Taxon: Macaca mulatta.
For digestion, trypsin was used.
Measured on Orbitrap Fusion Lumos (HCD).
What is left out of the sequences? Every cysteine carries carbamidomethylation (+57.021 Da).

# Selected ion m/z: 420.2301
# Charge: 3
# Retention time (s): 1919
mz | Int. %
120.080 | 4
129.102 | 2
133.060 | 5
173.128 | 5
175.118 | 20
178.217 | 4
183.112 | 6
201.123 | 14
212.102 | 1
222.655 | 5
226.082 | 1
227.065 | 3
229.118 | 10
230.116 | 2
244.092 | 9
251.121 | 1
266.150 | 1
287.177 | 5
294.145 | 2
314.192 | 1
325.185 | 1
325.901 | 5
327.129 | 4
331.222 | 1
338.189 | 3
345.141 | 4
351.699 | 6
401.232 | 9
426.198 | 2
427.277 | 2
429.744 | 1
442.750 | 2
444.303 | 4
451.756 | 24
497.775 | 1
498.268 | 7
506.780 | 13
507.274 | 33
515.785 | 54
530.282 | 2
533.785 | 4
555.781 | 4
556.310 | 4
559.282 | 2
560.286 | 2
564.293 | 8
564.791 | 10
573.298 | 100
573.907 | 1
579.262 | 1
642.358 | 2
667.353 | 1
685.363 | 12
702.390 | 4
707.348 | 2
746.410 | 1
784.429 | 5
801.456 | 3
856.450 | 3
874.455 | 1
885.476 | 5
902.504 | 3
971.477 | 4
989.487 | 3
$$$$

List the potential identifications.
IDQTVEELRR - 99%

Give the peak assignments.
- y1, 175.118
- a2, 201.123
- int(QT-H2O), 212.102
- y3^2, 222.655
- b2, 229.118
- int(QT), 230.116
- int(DQ), 244.092
- y4^2, 287.177
- y2-NH3, 314.192
- int(DQT-H2O), 327.129
- y2, 331.222
- int(DQT), 345.141
- y5^2, 351.699
- y6^2, 401.232
- y3-NH3, 427.277
- y7-H2O^2, 442.750
- y3, 444.303
- y7^2, 451.756
- y8-H2O^2, 506.780
- y8-NH3^2, 507.274
- y8^2, 515.785
- b9-H2O^2, 533.785
- y9-H2O^2, 564.293
- y9-NH3^2, 564.791
- y9^2, 573.298
- y5-NH3, 685.363
- y5, 702.390
- y6-NH3, 784.429
- y6, 801.456
- y7-NH3, 885.476
- y7, 902.504

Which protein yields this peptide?
Apolipoprotein A-IV (APOA4, F7FQN6), residues 212 to 221 (shared; other genes: 1).

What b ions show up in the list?
b2.